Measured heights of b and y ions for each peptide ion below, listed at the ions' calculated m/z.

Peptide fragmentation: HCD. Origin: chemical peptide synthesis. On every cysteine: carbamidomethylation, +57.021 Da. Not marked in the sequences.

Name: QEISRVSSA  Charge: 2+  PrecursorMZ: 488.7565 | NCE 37
177.09	0.25 y2
258.11	0.09 b2
264.12	0.04 y3
371.19	0.02 b3
400.72	0.03 b7 2+
444.23	0.22 b8 2+
519.29	0.12 y5
606.32	1.00 y6
614.33	0.02 b5
719.40	1.00 y7
848.45	0.23 y8

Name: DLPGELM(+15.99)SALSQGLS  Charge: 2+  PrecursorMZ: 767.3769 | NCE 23
106.05	0.05 y1
219.13	0.27 y2
229.12	0.24 b2
276.16	0.27 y3
326.17	0.05 b3
383.19	0.03 b4
404.21	0.34 y4
491.25	0.71 y5
512.24	0.24 b5
604.33	0.31 y6
625.32	0.12 b6
675.37	0.05 y7
762.40	0.20 y8
772.35	0.31 b7
859.39	0.10 b8
909.43	0.10 y9
930.42	0.36 b9
1022.52	0.08 y10
1043.51	0.76 b10
1130.54	0.24 b11
1258.60	0.20 b12
1305.64	0.08 y13
1315.62	1.00 b13

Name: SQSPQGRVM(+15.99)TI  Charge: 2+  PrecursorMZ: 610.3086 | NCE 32
132.10	0.03 y1
216.10	1.00 b2
233.15	0.13 y2
303.13	0.34 b3
380.18	0.03 y3
410.72	0.02 y7 2+
459.25	0.69 y8 2+
502.76	0.12 y9 2+
635.35	0.03 y5
692.38	0.28 y6
741.36	0.07 b7
820.43	0.20 y7
840.43	0.04 b8
917.49	0.81 y8
987.47	0.09 b9
1004.52	0.58 y9

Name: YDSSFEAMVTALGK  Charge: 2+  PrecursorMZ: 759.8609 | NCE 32
147.11	0.06 y1
204.13	0.42 y2
279.10	1.00 b2
317.22	0.29 y3
366.13	0.20 b3
388.26	0.31 y4
453.16	0.05 b4
489.30	0.62 y5
533.78	0.02 y10 2+
588.37	0.35 y6
600.23	0.02 b5
719.41	0.44 y7
729.27	0.02 b6
790.45	0.76 y8
800.31	0.04 b7
919.49	0.76 y9
931.35	0.02 b8
1066.56	0.49 y10
1153.59	0.27 y11
1240.62	0.38 y12
1355.65	0.16 y13

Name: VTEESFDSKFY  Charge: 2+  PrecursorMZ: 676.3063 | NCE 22
182.08	0.53 y1
201.12	0.64 b2
329.15	0.51 y2
330.17	0.11 b3
457.24	0.14 y3
459.21	0.26 b4
512.24	0.10 b9 2+
544.28	0.26 y4
546.24	0.11 b5
576.25	0.25 y9 2+
585.77	0.19 b10 2+
626.77	0.23 y10 2+
659.30	0.37 y5
693.31	0.10 b6
806.37	0.41 y6
808.34	0.17 b7
893.40	0.71 y7
895.37	0.13 b8
1022.45	0.55 y8
1023.46	0.70 b9
1151.49	1.00 y9
1170.53	0.47 b10
1252.54	0.36 y10

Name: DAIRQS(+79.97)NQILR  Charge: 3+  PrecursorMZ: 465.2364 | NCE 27
187.07	0.69 b2
201.15	0.03 y3 2+
228.63	0.05 b4 2+
265.18	0.02 y4 2+
288.20	1.00 y2
300.16	0.06 b3
401.29	0.97 y3
456.26	0.19 b4
497.21	0.05 b8 2+
529.35	0.25 y4
547.78	0.47 y8 2+
553.75	0.03 b9 2+
584.32	0.11 b5
604.32	0.95 y9 2+
639.84	0.04 y10 2+
643.39	0.08 y5
993.41	0.05 b8

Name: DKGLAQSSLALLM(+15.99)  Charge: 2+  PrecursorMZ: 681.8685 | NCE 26
166.05	1.00 y1
244.13	0.03 b2
279.14	0.91 y2
301.15	0.01 b3
392.22	0.24 y3
414.23	0.08 b4
450.74	0.01 b9 2+
463.26	0.13 y4
485.27	0.07 b5
486.26	0.15 b10 2+
542.80	0.20 b11 2+
576.34	0.04 y5
599.35	0.11 b12 2+
613.33	0.11 b6
700.36	0.07 b7
750.41	0.07 y7
787.39	0.05 b8
878.47	0.04 y8
900.48	0.17 b9
949.50	0.05 y9
971.52	0.37 b10
1084.60	0.73 b11
1119.61	0.02 y11
1197.68	0.47 b12

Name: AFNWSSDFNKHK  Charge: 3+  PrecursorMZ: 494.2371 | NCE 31
147.11	0.31 y1
219.11	0.73 b2
284.17	0.53 y2
333.16	0.16 b3
337.19	0.13 y5 2+
394.71	0.04 y6 2+
412.27	0.12 y3
438.22	0.20 y7 2+
481.74	0.62 y8 2+
519.24	0.03 b4
526.31	0.13 y4
574.78	0.72 y9 2+
606.27	0.03 b5
631.80	1.00 y10 2+
673.38	0.21 y5
705.33	0.18 y11 2+
788.40	0.15 y6
875.44	0.40 y7
962.47	0.88 y8
1148.55	0.04 y9

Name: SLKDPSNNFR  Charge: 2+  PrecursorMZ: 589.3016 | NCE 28
175.12	0.02 y1
201.12	0.09 b2
329.22	0.05 b3
367.68	0.03 y6 2+
425.20	0.01 y7 2+
444.25	0.45 b4
489.24	0.67 y8 2+
545.79	0.05 y9 2+
550.27	0.01 y4
637.31	0.03 y5
734.36	1.00 y6
849.38	0.44 y7
977.48	0.15 y8

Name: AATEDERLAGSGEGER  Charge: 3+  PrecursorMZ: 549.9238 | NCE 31
143.08	0.20 b2
175.12	0.09 y1
244.13	0.05 b3
361.18	0.09 y3
490.23	0.03 y4
516.27	0.07 y10 2+
547.25	0.09 y5
580.79	0.43 y11 2+
634.28	0.04 y6
638.30	0.48 y12 2+
691.30	0.18 y7
702.82	0.43 y13 2+
753.34	1.00 y14 2+
762.34	0.06 y8
773.34	0.03 b7
788.86	0.18 y15 2+
886.43	0.01 b8
1014.49	0.02 b10